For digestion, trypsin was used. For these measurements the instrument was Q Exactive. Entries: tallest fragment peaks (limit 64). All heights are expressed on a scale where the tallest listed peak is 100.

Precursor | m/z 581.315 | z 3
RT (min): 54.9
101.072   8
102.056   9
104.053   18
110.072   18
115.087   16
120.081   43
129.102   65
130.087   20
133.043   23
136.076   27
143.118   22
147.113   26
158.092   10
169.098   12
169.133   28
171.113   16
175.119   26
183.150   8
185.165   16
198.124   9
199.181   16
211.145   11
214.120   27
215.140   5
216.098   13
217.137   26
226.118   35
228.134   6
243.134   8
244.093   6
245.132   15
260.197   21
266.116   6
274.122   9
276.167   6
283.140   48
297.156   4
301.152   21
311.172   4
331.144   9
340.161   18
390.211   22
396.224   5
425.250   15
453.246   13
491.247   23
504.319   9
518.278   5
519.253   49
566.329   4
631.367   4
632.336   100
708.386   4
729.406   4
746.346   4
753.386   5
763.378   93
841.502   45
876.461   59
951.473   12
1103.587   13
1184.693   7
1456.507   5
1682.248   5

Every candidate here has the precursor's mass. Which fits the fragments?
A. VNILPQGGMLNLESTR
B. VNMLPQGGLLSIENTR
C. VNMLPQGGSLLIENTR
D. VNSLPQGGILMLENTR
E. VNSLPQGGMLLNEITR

Pick D, VNSLPQGGILMLENTR. The counts of b and y ions that match are 3 for A, 6 for B, 6 for C, 11 for D and 7 for E.

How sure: 99%
Peaks accounted for: 175.119 = y1; 276.167 = y2; 390.211 = y3; 519.253 = y4; 632.336 = y5; 763.378 = y6; 876.461 = y7; 1103.587 = y10; 214.120 = b2; 301.152 = b3; 753.386 = b8; 158.092 = y1-NH3; 746.346 = y6-NH3; 283.140 = b3-H2O; 396.224 = b4-H2O; 143.118 = internal-GI-CO; 171.113 = internal-GI; 183.150 = internal-LP-CO; 198.124 = internal-PQ-CO; 211.145 = internal-LP; 215.140 = internal-LE-CO; 216.098 = internal-NT; 217.137 = internal-LM-CO; 226.118 = internal-PQ; 228.134 = internal-GGI; 243.134 = internal-LE; 244.093 = internal-EN; 245.132 = internal-LM; 340.161 = internal-PQGG; 453.246 = internal-PQGGI; 566.329 = internal-PQGGIL; 101.072 = immonium Q; 102.056 = immonium E; 104.053 = immonium M